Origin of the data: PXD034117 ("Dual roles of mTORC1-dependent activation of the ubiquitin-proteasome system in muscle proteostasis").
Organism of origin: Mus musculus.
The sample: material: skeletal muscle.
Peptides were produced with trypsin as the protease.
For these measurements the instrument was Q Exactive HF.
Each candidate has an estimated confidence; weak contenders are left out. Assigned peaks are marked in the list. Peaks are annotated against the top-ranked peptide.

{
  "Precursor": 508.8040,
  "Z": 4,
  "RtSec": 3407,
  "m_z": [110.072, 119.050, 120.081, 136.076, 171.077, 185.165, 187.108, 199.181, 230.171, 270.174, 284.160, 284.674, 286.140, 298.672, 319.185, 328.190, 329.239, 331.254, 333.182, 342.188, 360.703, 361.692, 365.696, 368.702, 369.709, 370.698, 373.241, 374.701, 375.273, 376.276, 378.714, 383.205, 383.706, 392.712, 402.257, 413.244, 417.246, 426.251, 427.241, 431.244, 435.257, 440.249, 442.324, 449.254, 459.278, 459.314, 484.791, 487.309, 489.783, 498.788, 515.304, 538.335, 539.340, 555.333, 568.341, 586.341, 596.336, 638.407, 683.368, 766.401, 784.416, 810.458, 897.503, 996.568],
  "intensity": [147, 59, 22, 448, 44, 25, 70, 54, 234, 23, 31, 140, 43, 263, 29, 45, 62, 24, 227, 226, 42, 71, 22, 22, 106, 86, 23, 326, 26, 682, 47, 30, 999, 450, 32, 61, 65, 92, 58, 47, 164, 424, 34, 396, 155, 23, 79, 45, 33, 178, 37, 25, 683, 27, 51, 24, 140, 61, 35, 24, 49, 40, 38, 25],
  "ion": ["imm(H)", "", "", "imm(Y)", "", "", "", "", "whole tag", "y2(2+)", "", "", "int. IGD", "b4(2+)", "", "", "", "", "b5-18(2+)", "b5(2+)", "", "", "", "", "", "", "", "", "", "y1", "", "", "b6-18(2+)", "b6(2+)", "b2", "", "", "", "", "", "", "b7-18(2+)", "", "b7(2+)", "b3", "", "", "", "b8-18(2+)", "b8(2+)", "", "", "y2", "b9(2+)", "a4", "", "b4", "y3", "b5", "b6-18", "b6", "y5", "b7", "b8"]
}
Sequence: [TMT6plex]-ATGHSTLVLIGDVYK[TMT6plex] (prob. 0.99)
PTMs: a TMT 6/10/11-plex tag on the N-terminus and a TMT 6/10/11-plex tag on K15
Monoisotopic mass: 2031.1770 Da
Error: +4.9 ppm
Bonds covered: 12 of 14
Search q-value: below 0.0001
Observed mass: 2031.187 Da